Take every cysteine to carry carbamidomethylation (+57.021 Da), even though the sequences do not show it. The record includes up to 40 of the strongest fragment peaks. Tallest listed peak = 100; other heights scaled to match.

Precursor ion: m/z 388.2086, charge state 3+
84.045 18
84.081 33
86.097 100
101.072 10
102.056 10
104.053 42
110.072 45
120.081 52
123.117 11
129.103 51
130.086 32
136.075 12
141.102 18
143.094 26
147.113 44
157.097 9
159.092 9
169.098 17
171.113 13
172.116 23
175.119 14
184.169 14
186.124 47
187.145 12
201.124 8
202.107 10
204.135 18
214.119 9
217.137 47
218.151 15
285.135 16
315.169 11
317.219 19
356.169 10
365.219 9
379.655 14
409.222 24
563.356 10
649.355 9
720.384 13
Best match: MLTPAFHFAK [firm, 99%]
Molecular formula: C56H83N13O12S
Theoretical neutral mass: 1161.6005 Da
Mass error: +3.0 ppm
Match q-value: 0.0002
Source protein: Cytochrome P450 (cyp-29a2, G5EC97)
Location: 138-147
Taxon: Caenorhabditis elegans
Order not shown by the fragments: M1-T3, A5-H7
Identified fragments: imm K-NH3 (84.08) | imm L/I (86.10) | imm M (104.05) | imm H (110.07) | imm F (120.08) | y1-H2O (129.10) | y1-NH3 (130.09) | PA-CO internal (141.10) | y1 (147.11) | PA internal (169.10) | y2-NH3 (201.12) | a2 (217.14) | y2 (218.15) | FH internal (285.14) | y3 (365.22) | y7++ (409.22) | y6 (720.38)

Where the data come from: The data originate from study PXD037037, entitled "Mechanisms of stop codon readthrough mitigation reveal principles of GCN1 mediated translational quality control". Species in the dataset: Caenorhabditis elegans and Homo sapiens. The enzyme used for digestion was trypsin. Instrument: Q Exactive HF (fragmentation by HCD).